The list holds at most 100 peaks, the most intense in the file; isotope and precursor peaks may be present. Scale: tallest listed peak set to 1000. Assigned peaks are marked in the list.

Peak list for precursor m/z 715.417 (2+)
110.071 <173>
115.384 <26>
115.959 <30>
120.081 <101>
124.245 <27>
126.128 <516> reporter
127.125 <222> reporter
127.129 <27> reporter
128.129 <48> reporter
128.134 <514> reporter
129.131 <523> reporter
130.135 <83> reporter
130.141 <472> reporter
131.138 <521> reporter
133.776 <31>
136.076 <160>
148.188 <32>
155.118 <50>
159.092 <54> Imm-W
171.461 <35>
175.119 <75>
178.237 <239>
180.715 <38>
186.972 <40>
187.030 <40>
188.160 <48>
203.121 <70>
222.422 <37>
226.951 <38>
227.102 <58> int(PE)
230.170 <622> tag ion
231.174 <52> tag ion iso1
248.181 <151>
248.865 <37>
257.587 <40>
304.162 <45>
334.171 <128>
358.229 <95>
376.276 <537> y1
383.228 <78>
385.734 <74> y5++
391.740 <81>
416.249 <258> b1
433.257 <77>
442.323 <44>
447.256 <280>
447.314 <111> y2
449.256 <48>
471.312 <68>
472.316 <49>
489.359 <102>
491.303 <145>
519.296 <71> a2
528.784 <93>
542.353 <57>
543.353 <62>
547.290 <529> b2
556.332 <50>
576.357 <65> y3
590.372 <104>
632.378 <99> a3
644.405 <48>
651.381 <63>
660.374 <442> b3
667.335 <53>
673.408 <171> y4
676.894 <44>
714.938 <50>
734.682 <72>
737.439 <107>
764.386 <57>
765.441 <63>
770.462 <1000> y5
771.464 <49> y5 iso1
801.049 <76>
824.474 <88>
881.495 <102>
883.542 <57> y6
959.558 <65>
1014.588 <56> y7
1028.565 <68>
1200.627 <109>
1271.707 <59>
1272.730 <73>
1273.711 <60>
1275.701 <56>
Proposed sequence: (tmt)-WMIPPEAK(tmt)
Estimated probability: 99%
Modifications: a TMT 6/10/11-plex tag on the N-terminus and a TMT 6/10/11-plex tag on K8
Backbone bonds with an ion: 7 of 7
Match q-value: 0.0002
Protein match: Isocitrate dehydrogenase [NAD] subunit, mitochondrial (IDH3A, A0ABI7Z6N7)
Protein positions: 78-85
Measured neutral mass: 1428.819 Da
Order not fixed by the main ion series: none

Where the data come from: Biological source: Felis catus. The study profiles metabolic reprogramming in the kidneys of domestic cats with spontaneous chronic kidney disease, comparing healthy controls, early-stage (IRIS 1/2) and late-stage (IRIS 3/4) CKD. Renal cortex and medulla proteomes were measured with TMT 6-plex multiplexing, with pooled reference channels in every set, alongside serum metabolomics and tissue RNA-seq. Sample details: material: kidney medulla. Cleaved with trypsin. The measurements were made on Orbitrap Fusion Lumos.